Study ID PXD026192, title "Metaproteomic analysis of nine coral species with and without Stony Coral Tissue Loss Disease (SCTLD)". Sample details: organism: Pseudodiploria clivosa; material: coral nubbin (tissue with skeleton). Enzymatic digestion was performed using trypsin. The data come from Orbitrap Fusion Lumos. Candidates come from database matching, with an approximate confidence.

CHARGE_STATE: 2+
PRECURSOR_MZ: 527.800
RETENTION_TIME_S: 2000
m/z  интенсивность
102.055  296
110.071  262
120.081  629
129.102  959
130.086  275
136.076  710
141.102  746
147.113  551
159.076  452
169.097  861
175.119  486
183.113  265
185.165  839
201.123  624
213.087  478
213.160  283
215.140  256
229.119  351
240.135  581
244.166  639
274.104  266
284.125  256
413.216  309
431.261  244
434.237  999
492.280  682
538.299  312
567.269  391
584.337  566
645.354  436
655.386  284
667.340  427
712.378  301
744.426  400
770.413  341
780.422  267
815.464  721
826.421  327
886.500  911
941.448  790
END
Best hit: APAAVDVLGNK
Assignment confidence: 99%
Formula: C46H79N13O15 | Calculated mass: 1053.5819 Da | Matched intensity: 37% | Bonds covered: 7 of 10 | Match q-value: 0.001 | Neutral mass: 1053.585 Da | Residues whose order the peaks leave open: D6-V7, L8-N10
Fragment ions:
- 129.10: y1-H2O
- 130.09: y1-NH3
- 141.10: a2
- 147.11: y1
- 169.10: b2
- 240.14: b3
- 431.26: y4
- 492.28: y10^2
- 645.35: y6
- 744.43: y7
- 815.46: y8
- 886.50: y9